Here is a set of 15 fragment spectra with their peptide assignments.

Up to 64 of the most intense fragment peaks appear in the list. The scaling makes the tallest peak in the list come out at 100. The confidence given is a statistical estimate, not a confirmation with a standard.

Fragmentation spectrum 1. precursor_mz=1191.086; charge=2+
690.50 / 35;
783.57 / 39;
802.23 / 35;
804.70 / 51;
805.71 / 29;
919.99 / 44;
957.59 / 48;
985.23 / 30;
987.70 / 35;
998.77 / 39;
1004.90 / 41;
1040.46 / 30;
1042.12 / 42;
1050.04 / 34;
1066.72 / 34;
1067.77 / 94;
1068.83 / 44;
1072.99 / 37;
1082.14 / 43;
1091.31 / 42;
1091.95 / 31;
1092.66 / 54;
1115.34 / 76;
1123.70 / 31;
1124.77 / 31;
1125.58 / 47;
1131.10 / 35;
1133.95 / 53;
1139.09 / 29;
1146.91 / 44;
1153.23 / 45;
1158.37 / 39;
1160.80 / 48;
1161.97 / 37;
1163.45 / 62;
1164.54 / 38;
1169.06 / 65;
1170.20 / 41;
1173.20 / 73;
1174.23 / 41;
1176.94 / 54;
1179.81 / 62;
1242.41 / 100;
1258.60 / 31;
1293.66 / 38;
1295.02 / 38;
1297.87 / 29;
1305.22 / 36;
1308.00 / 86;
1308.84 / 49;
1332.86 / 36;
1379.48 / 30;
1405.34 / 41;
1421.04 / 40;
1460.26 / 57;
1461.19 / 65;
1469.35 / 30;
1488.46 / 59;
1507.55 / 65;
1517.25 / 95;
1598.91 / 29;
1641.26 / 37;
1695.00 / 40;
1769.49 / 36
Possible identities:
1. VSSVSGIDELTNLFDNPSSPFR [good]
Modified residues: none
Calculated mass: 2380.1547 Da
Fragment annotation:
- 690.50: y(6)+
- 804.70: y(7)+
- 805.71: y(7)+ isotope
- 987.70: b(10)+
- 1066.72: y(9)+
- 1179.81: y(10)+
- 1293.66: y(11)+
- 1297.87: b(13)-H2O+

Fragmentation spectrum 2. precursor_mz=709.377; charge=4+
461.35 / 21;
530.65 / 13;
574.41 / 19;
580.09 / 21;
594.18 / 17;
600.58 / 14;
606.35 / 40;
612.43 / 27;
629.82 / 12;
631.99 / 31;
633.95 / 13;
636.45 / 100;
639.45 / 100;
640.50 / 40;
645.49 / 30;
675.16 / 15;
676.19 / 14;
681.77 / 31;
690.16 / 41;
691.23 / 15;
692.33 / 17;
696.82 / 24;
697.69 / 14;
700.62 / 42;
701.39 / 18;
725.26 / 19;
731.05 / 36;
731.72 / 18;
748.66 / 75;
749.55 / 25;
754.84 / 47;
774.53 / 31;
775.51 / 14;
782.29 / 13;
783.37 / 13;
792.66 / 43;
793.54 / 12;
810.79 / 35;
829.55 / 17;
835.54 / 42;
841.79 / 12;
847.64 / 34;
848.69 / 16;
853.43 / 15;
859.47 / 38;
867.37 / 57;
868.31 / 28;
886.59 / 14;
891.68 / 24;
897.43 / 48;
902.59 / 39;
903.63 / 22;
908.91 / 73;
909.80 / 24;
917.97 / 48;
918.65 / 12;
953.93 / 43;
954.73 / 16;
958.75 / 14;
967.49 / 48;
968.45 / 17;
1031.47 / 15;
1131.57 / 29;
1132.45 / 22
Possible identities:
1. ATALKDEHILDQLNGLTVQEALEANK [good]
Modified residues: none
Calculated mass: 2833.4822 Da
Fragment annotation:
- 461.35: y(4)+
- 574.41: y(5)+
- 600.58: b(6)+
- 645.49: y(6)+
- 725.26: b(13)++
- 731.05: b(20)+++
- 754.84: b(21)+++
- 774.53: y(7)+
- 775.51: y(7)+ isotope
- 782.29: b(14)++
- 810.79: b(15)++
- 835.54: b(23)+++
- 867.37: b(16)++
- 902.59: y(8)+
- 903.63: y(8)+ isotope
- 917.97: b(17)++
- 967.49: b(18)++
- 1031.47: b(19)++
- 1131.57: b(21)++

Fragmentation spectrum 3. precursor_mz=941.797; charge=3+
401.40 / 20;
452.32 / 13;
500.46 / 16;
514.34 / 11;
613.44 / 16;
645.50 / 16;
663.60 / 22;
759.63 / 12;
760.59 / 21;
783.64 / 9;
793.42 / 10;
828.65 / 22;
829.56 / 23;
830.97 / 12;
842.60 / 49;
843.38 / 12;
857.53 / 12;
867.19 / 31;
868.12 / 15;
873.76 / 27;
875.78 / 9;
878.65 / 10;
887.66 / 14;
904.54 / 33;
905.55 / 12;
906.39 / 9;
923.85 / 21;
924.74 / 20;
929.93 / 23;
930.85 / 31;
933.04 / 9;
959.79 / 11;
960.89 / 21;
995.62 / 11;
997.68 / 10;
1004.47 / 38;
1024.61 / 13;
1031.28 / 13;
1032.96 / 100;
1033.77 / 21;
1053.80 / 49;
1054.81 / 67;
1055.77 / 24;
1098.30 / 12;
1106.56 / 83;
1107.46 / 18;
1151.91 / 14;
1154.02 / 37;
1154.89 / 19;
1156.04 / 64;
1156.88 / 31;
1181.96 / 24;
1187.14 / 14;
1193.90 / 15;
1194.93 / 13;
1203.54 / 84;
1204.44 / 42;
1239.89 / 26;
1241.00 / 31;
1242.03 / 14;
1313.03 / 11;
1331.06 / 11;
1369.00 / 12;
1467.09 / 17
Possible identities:
1. AAEEIVFGSPEVTTGAASDLQQVASM[+15.9949]AK [good]
Modified residues: oxidation on M26
Calculated mass: 2822.3644 Da
Fragment annotation:
- 401.40: b(4)+
- 452.32: y(4)+
- 514.34: b(5)+
- 613.44: b(6)+
- 760.59: b(7)+
- 878.65: y(8)+
- 904.54: b(9)+
- 905.55: b(9)+ isotope
- 960.89: y(19)++
- 1004.47: y(20)++
- 1032.96: y(21)++
- 1106.56: y(10)+
- 1107.46: y(10)+ isotope
- 1156.04: y(23)++
- 1193.90: y(11)+
- 1194.93: y(11)+ isotope

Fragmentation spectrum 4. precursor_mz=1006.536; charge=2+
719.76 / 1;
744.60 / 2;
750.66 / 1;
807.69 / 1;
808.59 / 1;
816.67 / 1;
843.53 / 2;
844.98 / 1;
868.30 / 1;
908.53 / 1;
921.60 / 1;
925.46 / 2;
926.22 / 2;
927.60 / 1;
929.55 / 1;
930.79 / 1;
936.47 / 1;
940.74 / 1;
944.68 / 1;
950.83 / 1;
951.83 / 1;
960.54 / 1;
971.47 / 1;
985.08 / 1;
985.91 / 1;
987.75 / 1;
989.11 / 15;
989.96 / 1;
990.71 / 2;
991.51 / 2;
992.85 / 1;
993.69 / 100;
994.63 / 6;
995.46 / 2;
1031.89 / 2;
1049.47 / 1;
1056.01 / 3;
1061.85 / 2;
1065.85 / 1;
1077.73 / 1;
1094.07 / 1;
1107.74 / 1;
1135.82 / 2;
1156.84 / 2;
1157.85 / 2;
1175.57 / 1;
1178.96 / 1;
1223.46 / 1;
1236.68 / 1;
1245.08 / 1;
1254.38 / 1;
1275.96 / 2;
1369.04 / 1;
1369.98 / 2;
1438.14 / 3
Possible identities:
1. LGLSTTAYEFLGGVLQNTK [good]
Modified residues: none
Calculated mass: 2011.0626 Da
Fragment annotation: none

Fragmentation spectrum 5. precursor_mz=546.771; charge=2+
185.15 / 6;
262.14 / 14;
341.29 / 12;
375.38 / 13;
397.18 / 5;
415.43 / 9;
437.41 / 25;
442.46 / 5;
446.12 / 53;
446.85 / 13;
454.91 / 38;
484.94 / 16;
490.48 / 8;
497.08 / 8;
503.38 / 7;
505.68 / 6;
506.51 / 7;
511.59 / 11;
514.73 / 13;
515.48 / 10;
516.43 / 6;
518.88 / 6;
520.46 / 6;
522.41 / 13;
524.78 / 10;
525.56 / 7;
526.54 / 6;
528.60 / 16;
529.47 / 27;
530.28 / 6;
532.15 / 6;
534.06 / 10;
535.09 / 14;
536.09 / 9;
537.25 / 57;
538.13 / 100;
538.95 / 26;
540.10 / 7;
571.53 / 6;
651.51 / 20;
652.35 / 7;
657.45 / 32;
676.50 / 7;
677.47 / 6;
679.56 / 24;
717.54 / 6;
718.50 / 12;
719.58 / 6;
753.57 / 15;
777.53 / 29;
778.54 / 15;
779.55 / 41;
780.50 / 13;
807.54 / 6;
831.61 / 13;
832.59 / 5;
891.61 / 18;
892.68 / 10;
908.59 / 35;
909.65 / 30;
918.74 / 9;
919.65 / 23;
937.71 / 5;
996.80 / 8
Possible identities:
1. ALEQEM[+15.9949]LSR [firm]
Modified residues: oxidation on M6
Calculated mass: 1091.5281 Da
Fragment annotation:
- 185.15: b(2)+
- 375.38: y(3)+
- 442.46: b(4)+
- 446.12: y(7)-H2O++
- 454.91: y(7)++
- 511.59: y(8)++
- 522.41: y(4)+
- 538.13: precursor-H2O++
- 571.53: b(5)+
- 651.51: y(5)+
- 652.35: y(5)+ isotope
- 718.50: b(6)+
- 719.58: b(6)+ isotope
- 779.55: y(6)+
- 780.50: y(6)+ isotope
- 831.61: b(7)+
- 832.59: b(7)+ isotope
- 891.61: y(7)-NH3+
- 892.68: y(7)-NH3+ isotope
- 908.59: y(7)+
- 918.74: b(8)+

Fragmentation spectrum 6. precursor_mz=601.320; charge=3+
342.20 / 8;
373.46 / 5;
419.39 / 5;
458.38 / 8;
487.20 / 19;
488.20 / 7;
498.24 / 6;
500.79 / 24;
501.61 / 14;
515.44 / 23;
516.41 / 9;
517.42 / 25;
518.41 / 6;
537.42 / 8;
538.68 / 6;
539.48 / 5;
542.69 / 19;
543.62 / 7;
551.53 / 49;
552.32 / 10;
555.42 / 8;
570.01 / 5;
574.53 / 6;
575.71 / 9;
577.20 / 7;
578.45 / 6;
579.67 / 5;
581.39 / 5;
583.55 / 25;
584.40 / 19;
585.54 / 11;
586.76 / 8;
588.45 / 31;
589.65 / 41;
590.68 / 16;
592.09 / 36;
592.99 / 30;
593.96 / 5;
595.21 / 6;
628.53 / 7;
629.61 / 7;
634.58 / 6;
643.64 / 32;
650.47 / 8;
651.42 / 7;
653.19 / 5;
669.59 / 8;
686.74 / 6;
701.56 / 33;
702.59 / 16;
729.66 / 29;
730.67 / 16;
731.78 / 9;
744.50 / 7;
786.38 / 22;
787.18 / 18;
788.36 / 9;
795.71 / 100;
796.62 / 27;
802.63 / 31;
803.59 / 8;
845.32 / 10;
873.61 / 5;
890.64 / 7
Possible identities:
1. LVERPQNYTLAPDASK [firm]
Modified residues: none
Calculated mass: 1800.9370 Da
Fragment annotation:
- 342.20: b(3)+
- 500.79: b(8)++
- 517.42: y(5)+
- 518.41: y(5)+ isotope
- 551.53: b(9)++
- 588.45: y(6)+
- 643.64: b(11)++
- 653.19: y(12)++
- 701.56: y(7)+
- 702.59: y(7)+ isotope
- 795.71: y(14)++
- 802.63: y(8)+
- 803.59: y(8)+ isotope
- 845.32: y(15)++

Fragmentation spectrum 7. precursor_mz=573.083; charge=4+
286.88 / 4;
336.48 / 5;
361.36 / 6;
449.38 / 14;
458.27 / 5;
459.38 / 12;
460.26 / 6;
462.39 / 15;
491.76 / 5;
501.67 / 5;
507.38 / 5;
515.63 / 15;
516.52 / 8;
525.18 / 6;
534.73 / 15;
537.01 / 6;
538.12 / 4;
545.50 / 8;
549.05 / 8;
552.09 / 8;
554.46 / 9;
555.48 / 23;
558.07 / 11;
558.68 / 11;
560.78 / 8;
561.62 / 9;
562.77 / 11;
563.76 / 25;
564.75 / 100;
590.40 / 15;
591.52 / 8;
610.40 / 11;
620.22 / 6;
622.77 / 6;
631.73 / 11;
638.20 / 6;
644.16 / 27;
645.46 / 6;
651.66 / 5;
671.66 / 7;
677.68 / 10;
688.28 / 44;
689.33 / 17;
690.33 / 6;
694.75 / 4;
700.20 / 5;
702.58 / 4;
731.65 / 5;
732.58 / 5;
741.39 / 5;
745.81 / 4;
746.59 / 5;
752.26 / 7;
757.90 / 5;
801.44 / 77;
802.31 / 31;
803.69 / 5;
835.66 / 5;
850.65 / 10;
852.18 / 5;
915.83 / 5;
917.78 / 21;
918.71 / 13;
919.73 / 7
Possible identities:
1. VLHLVRPFLSVLPEVQTADR [firm]
Modified residues: none
Calculated mass: 2288.3005 Da
Fragment annotation:
- 361.36: y(3)+
- 459.38: b(12)+++
- 462.39: y(4)+
- 555.48: y(10)-H2O++
- 564.75: y(10)++
- 590.40: y(5)+
- 631.73: b(11)++
- 644.16: b(17)+++
- 688.28: b(12)++
- 801.44: b(14)++
- 850.65: b(15)++

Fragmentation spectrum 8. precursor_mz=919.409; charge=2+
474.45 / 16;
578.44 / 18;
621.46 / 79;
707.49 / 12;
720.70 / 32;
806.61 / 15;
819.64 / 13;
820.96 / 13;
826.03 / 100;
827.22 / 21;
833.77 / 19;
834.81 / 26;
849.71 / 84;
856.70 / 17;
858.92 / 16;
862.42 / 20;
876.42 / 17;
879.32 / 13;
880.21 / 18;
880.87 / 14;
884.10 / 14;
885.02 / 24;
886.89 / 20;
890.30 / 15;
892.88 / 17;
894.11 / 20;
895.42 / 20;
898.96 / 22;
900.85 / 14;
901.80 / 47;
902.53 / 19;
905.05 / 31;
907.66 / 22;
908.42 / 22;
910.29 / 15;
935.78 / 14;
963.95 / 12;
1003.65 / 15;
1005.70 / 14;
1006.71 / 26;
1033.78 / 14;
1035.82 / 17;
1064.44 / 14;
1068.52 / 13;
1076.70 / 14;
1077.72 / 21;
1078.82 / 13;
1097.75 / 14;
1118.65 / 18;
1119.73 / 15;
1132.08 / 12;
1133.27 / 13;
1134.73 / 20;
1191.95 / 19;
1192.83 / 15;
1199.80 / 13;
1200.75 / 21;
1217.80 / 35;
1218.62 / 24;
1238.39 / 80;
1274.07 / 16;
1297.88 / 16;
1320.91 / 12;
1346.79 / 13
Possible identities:
1. DASDEEDGGEIVFGGVNK [firm]
Modified residues: none
Calculated mass: 1836.8014 Da
Fragment annotation:
- 474.45: y(5)+
- 621.46: y(6)+
- 720.70: y(7)+
- 819.64: b(8)+
- 833.77: y(8)+
- 876.42: b(9)+
- 1005.70: b(10)+
- 1076.70: y(11)+
- 1118.65: b(11)+
- 1119.73: b(11)+ isotope
- 1191.95: y(12)+
- 1192.83: y(12)+ isotope
- 1199.80: b(12)-H2O+
- 1217.80: b(12)+
- 1218.62: b(12)+ isotope
- 1320.91: y(13)+
- 1346.79: b(13)-H2O+

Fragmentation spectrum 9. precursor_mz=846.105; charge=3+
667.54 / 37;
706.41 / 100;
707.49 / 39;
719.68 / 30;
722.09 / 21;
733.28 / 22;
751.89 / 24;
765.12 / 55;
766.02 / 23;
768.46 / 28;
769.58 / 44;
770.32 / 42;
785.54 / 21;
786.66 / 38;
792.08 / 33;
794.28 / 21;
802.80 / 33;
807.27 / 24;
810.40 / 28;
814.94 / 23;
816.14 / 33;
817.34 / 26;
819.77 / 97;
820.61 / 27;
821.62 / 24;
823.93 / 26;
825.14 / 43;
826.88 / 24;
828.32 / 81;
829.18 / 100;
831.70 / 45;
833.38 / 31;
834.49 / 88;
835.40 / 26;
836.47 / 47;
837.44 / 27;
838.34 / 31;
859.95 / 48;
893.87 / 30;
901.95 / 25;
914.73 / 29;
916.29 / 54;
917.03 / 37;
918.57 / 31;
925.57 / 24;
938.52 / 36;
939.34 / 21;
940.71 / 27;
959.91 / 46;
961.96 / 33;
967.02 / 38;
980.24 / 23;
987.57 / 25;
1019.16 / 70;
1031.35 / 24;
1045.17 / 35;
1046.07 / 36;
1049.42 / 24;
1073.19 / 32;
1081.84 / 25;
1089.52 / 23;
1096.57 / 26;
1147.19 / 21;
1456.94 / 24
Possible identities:
1. [-17.0265]-QSETQLVLYHDSAYVLSPYLVK [good]
Modified residues: cyclisation to pyroglutamate on the N-terminus
Calculated mass: 2535.2897 Da
Fragment annotation:
- 706.41: y(6)+
- 707.49: y(6)+ isotope
- 769.58: b(7)+
- 819.77: y(7)+
- 820.61: y(7)+ isotope
- 828.32: y(14)++
- 916.29: b(16)++
- 918.57: y(8)+
- 959.91: b(17)++
- 1081.84: y(9)+
- 1089.52: b(19)++

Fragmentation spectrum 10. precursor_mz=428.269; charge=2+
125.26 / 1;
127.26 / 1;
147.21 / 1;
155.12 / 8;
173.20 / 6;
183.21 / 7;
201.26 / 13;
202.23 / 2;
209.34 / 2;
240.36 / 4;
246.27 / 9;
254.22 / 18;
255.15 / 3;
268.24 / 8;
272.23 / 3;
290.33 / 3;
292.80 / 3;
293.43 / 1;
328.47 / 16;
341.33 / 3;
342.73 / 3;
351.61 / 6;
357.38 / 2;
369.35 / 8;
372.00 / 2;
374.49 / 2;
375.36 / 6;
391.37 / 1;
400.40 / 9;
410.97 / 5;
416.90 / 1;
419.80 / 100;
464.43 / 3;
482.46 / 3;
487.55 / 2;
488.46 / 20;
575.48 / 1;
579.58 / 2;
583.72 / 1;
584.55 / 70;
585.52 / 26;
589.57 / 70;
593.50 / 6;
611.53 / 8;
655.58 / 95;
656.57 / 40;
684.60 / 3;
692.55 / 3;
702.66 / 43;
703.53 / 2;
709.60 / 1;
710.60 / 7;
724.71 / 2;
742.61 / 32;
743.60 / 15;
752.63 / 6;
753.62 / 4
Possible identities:
1. LSAPLGGLK [firm]
Modified residues: none
Calculated mass: 854.5226 Da
Fragment annotation:
- 147.21: y(1)+
- 173.20: a(2)+
- 183.21: b(2)-H2O+
- 201.26: b(2)+
- 254.22: b(3)-H2O+
- 272.23: b(3)+
- 292.80: y(6)++
- 328.47: y(7)++
- 341.33: a(4)+
- 369.35: b(4)+
- 374.49: y(4)+
- 464.43: b(5)-H2O+
- 482.46: b(5)+
- 487.55: y(5)+
- 584.55: y(6)+
- 585.52: y(6)+ isotope
- 655.58: y(7)+
- 656.57: y(7)+ isotope
- 709.60: b(8)+
- 742.61: y(8)+
- 743.60: y(8)+ isotope

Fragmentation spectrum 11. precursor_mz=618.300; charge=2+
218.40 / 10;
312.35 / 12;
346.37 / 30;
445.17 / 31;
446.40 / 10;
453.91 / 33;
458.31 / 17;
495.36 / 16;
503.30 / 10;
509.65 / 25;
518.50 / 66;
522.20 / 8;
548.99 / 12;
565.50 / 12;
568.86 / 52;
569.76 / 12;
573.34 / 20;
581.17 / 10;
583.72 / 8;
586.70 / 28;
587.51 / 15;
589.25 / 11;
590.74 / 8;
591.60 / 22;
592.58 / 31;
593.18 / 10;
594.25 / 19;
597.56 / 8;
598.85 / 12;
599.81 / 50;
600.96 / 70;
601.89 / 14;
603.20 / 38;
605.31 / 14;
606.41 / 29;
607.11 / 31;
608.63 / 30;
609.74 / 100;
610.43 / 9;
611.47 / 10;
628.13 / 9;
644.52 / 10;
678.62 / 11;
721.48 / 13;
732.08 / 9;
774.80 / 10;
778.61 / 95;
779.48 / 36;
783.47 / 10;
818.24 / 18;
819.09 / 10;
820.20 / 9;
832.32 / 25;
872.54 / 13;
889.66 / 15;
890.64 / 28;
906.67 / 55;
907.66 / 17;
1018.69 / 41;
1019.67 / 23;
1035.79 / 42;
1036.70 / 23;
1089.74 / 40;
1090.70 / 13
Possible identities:
1. VTEQGEM[+15.9949]VQAK [firm]
Modified residues: oxidation on M7
Calculated mass: 1234.5864 Da
Fragment annotation:
- 218.40: y(2)+
- 312.35: b(3)-H2O+
- 346.37: y(3)+
- 453.91: y(8)++
- 458.31: b(4)+
- 518.50: y(9)++
- 568.86: y(10)++
- 592.58: y(5)+
- 609.74: precursor-H2O++
- 644.52: b(6)+
- 721.48: y(6)+
- 778.61: y(7)+
- 779.48: y(7)+ isotope
- 872.54: b(8)-H2O+
- 889.66: y(8)-NH3+
- 890.64: b(8)+
- 906.67: y(8)+
- 907.66: y(8)+ isotope
- 1018.69: b(9)+
- 1019.67: b(9)+ isotope
- 1035.79: y(9)+
- 1036.70: y(9)+ isotope
- 1089.74: b(10)+
- 1090.70: b(10)+ isotope

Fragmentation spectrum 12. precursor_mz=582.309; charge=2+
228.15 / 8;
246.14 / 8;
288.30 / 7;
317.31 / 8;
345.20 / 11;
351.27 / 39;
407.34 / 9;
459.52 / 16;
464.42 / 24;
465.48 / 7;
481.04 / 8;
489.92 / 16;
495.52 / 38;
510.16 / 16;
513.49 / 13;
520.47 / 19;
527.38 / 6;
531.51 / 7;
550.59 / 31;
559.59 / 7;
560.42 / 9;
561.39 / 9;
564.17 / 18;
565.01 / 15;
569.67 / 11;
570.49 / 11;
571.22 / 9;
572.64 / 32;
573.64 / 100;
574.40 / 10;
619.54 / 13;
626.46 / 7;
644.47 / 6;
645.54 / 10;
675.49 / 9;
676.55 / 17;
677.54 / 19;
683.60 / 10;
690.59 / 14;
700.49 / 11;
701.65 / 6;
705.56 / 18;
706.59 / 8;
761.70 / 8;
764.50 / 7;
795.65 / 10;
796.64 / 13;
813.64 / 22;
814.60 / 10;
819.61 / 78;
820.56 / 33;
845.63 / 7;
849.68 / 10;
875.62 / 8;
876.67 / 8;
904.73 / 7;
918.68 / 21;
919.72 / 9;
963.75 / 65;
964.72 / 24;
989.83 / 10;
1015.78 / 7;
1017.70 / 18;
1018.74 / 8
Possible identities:
1. SSAVNQLLGM[+15.9949]K [firm]
Modified residues: oxidation on M10
Calculated mass: 1162.6016 Da
Fragment annotation:
- 228.15: b(3)-H2O+
- 246.14: b(3)+
- 317.31: a(4)+
- 345.20: b(4)+
- 351.27: y(3)+
- 459.52: b(5)+
- 464.42: y(4)+
- 465.48: y(4)+ isotope
- 495.52: y(9)++
- 560.42: y(5)-NH3+
- 570.49: b(6)-NH3+
- 573.64: precursor-H2O++
- 700.49: b(7)+
- 701.65: b(7)+ isotope
- 705.56: y(6)+
- 706.59: y(6)+ isotope
- 795.65: b(8)-H2O+
- 796.64: b(8)-NH3+
- 813.64: b(8)+
- 814.60: b(8)+ isotope
- 819.61: y(7)+
- 820.56: y(7)+ isotope
- 918.68: y(8)+
- 919.72: y(8)+ isotope
- 989.83: y(9)+
- 1017.70: b(10)+
- 1018.74: b(10)+ isotope

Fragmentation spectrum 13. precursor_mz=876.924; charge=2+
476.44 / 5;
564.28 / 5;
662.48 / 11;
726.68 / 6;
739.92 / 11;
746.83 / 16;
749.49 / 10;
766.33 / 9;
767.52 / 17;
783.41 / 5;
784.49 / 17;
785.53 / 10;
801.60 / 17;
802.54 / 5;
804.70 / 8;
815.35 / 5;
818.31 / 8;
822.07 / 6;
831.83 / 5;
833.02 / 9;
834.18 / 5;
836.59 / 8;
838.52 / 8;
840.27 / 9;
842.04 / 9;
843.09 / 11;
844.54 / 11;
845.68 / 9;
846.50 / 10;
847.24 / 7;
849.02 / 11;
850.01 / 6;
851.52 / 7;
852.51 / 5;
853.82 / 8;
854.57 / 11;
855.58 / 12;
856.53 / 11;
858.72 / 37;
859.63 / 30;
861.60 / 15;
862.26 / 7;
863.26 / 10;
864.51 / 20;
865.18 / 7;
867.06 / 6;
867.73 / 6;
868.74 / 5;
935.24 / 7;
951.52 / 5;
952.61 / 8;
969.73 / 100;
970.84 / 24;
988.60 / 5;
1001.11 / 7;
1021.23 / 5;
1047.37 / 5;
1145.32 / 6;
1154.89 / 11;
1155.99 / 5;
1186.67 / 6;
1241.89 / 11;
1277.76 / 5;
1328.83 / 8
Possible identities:
1. FNYSSGQPAPEVITDK [good]
Modified residues: none
Calculated mass: 1751.8366 Da
Fragment annotation:
- 476.44: y(4)+
- 746.83: y(14)++
- 767.52: b(7)-NH3+
- 784.49: b(7)+
- 785.53: b(7)+ isotope
- 801.60: y(7)+
- 802.54: y(7)+ isotope
- 855.58: y(8)-NH3+
- 864.51: b(8)-NH3+
- 952.61: b(9)+
- 969.73: y(9)+
- 970.84: y(9)+ isotope
- 1154.89: y(11)+
- 1155.99: y(11)+ isotope
- 1241.89: y(12)+
- 1277.76: b(12)+
- 1328.83: y(13)+

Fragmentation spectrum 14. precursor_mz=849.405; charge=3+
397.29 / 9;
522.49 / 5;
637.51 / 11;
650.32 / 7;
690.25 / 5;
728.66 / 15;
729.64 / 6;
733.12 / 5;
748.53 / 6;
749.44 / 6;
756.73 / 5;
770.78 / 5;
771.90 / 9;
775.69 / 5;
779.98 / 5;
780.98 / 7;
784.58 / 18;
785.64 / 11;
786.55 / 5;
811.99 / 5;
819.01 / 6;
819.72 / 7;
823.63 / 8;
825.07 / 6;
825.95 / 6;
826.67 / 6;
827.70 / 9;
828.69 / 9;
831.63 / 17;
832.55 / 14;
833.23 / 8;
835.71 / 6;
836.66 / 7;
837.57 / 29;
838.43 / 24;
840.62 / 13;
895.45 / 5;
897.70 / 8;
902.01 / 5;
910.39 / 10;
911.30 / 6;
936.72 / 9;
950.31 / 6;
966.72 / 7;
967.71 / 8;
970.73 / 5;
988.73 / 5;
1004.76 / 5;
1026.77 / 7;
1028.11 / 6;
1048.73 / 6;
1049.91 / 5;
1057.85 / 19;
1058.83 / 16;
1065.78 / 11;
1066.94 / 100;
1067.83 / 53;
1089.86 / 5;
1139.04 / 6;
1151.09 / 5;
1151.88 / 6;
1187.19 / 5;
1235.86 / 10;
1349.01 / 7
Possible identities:
1. VDSIPSEIM[+15.9949]TSTNEELFDYIAR [good]
Modified residues: oxidation on M9
Calculated mass: 2545.1894 Da
Fragment annotation:
- 397.29: b(4)-H2O+
- 522.49: y(4)+
- 637.51: y(5)+
- 728.66: b(7)+
- 779.98: y(13)++
- 784.58: y(6)+
- 785.64: y(6)+ isotope
- 823.63: b(8)-H2O+
- 897.70: y(7)+
- 910.39: y(15)++
- 988.73: b(9)+
- 1026.77: y(8)+
- 1057.85: y(18)-H2O++
- 1066.94: y(18)++
- 1089.86: b(10)+

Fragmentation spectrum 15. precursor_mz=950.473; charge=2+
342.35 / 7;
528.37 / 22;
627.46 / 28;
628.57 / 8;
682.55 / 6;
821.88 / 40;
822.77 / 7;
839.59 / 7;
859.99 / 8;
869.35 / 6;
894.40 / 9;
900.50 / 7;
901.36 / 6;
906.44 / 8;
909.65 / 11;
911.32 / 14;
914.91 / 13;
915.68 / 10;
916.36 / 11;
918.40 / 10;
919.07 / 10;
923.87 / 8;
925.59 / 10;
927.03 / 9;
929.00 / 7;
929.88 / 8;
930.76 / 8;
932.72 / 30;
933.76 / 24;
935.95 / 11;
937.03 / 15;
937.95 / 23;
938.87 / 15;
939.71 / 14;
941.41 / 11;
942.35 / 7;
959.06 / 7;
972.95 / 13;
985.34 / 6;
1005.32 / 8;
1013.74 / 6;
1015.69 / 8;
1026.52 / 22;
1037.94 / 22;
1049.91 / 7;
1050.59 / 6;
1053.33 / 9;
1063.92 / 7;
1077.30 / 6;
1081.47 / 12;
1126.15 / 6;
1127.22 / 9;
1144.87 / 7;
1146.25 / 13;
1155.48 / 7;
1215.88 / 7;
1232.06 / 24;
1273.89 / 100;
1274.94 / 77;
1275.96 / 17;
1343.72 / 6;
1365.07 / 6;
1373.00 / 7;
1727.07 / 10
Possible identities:
1. [+42.0106]-ADLADVPVDDLM[+15.9949]GELLR [good]
Modified residues: acetylation on the N-terminus and oxidation on M12
Calculated mass: 1898.9295 Da
Fragment annotation:
- 342.35: b(3)+
- 528.37: b(5)+
- 627.46: b(6)+
- 628.57: b(6)+ isotope
- 894.40: y(16)++
- 941.41: precursor-H2O++
- 1273.89: y(11)+
- 1274.94: y(11)+ isotope
- 1373.00: y(12)+

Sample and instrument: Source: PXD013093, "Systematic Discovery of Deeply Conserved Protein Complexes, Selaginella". Sample organism: Selaginella moellendorffii. Protein digestion was performed with trypsin. Data were collected on Orbitrap Fusion Lumos. Fragments were measured at unit resolution, so match them within 0.5 m/z.